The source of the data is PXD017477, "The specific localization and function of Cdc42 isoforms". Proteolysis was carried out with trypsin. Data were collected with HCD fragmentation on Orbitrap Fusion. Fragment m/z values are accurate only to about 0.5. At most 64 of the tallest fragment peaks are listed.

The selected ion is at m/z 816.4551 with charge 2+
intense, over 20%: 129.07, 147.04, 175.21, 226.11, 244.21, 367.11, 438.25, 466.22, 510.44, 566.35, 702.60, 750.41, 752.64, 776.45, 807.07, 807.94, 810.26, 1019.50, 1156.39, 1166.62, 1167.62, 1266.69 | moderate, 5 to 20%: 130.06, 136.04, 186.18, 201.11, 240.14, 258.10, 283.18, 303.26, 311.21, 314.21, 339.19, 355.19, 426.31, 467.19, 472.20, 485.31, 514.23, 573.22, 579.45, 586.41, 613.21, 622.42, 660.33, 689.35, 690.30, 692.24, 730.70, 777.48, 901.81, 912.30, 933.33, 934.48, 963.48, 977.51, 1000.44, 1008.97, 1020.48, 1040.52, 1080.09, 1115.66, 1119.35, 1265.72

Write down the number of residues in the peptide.
Its length is 14 residues.

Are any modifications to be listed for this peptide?
Modifications to report: none.

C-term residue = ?
Lysine (K)

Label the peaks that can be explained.
y1-H2O at 129.07; y9 at 1166.62; y9 isotope at 1167.62; b5 at 466.22; b4 at 367.11; a5 at 438.25; y8 at 1019.50; y8++ at 510.44; y1 at 147.04; a4 at 339.19; y10 at 1265.72; immonium Y at 136.04; y8 isotope at 1020.48; y5-H2O at 689.35; b6 at 613.21; y2 at 303.26; y4 at 579.45

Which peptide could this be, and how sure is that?
ATGHVFQALQYLRK
Assignment confidence: 0.99
Alternative assignments: none in contention

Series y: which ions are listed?
y1, y2, y4, y8, y9 and y10.

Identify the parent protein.
TATA-binding protein-associated factor 172 (BTAF1, O14981), residues 1564 to 1577.